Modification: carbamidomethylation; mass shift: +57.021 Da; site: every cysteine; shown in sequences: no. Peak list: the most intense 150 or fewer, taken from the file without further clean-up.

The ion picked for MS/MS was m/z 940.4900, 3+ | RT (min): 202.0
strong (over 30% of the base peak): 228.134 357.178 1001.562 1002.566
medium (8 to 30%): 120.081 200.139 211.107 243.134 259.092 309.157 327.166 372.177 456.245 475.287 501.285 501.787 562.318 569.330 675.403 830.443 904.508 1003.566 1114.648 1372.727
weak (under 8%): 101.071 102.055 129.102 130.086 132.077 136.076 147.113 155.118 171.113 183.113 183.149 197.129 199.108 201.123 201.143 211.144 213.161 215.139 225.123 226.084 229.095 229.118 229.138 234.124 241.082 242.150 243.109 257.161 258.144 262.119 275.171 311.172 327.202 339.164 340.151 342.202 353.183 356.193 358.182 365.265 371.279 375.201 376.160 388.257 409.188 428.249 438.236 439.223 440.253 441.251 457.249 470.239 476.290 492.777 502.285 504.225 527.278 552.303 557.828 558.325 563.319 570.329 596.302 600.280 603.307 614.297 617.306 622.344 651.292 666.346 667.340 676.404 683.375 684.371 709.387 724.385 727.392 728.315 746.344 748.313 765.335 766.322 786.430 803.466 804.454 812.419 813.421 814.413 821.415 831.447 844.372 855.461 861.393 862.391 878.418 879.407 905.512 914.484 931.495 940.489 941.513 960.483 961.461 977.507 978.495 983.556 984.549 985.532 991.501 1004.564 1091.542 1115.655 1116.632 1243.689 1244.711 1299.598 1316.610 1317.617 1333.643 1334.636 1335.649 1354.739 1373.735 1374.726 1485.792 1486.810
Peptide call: NLEVLNFFNNQIEELPTQISSLQK picked at isotope +1
Reliability: fairly high, 85%
Modified residues: none; Protein match: Ras suppressor protein 1 (RSU1, Q15404); Protein positions: 64-87; Organism: Homo sapiens; Residues the ladder does not order: N1-L2, N10-Q11
Annotated peaks: 101.071 [imm Q] | 102.055 [imm E] | 120.081 [imm F] | 129.102 [y1-H2O] | 130.086 [y1-NH3] | 147.113 [y1] | 171.113 [internal-PT-CO] | 183.113 [internal-IS-H2O] | 183.149 [internal-LP-CO] | 199.108 [internal-PT] | 200.139 [a2] | 201.123 [internal-IS] | 201.143 [a2 isotope] | 211.107 [b2-NH3] | 211.144 [internal-LP] | 213.161 [internal-VL] | 215.139 [internal-LE-CO] | 225.123 [internal-LE-H2O] | 228.134 [b2] | 229.095 [internal-NN] | 229.118 [internal-EV] | 229.138 [b2 isotope] | 234.124 [internal-NF-CO] | 241.082 [internal-EE-H2O] | 242.150 [internal-QI] | 243.109 [internal-NQ] | 243.134 [internal-LE] | 257.161 [y2-H2O] | 258.144 [y2-NH3] | 259.092 [internal-EE] | 262.119 [internal-NF] | 275.171 [y2] | 309.157 [internal-PTQ-H2O] | 327.166 [internal-PTQ] | 327.202 [internal-VLN] | 339.164 [b3-H2O] | 340.151 [b3-NH3] | 342.202 [internal-LEV] | 356.193 [internal-NQI] | 357.178 [b3] | 358.182 [b3 isotope] | 372.177 [internal-IEE] | 375.201 [internal-LNF] | 376.160 [internal-FNN] | 388.257 [y3] | 409.188 [internal-NFF] | 428.249 [a4] | 438.236 [b4-H2O] | 439.223 [b4-NH3] | 440.253 [internal-LPTQ] | 456.245 [b4] | 457.249 [b4 isotope] | 475.287 [y4] | 476.290 [y4 isotope] | 492.777 [y9-NH3^2+] | 501.285 [y9^2+] | 501.787 [y9^2+ isotope] | 502.285 [y9^2+ 2nd isotope] | 527.278 [internal-PTQIS] | 552.303 [b5-NH3] | 557.828 [y10^2+] | 558.325 [y10^2+ isotope] | 562.318 [y5] | 563.319 [y5 isotope] | 569.330 [b5] | 570.329 [b5 isotope] | 622.344 [y11^2+] | 666.346 [b6-NH3] | 675.403 [y6] | 676.404 [y6 isotope] | 683.375 [b6] | 786.430 [y7-NH3] | 803.466 [y7] | 812.419 [b7-H2O] | 813.421 [b7-NH3] | 830.443 [b7] | 831.447 [b7 isotope] | 855.461 [y15-H2O^2+] | 904.508 [y8] | 905.512 [y8 isotope] | 960.483 [b8-NH3] | 977.507 [b8] | 983.556 [y9-H2O] | 1001.562 [y9] | 1002.566 [y9 isotope] | 1003.566 [y9 2nd isotope] | 1004.564 [y9 3rd isotope] | 1091.542 [b9] | 1114.648 [y10] | 1115.655 [y10 isotope] | 1243.689 [y11] | 1316.610 [b11-NH3] | 1317.617 [b11-NH3 isotope] | 1333.643 [b11] | 1334.636 [b11 isotope] | 1335.649 [b11 2nd isotope] | 1372.727 [y12] | 1373.735 [y12 isotope]

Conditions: Taxonomy: Homo sapiens. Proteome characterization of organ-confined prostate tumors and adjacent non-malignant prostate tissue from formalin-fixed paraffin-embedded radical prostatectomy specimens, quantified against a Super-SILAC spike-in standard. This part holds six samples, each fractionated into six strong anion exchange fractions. Conditions of this sample: material: prostate tissue, FFPE radical prostatectomy; method: Super-SILAC spike-in standard, Q Exactive; extract: whole cell protein extract, FASP digest, SAX fractionation. Digest: trypsin. Fragmentation used: HCD.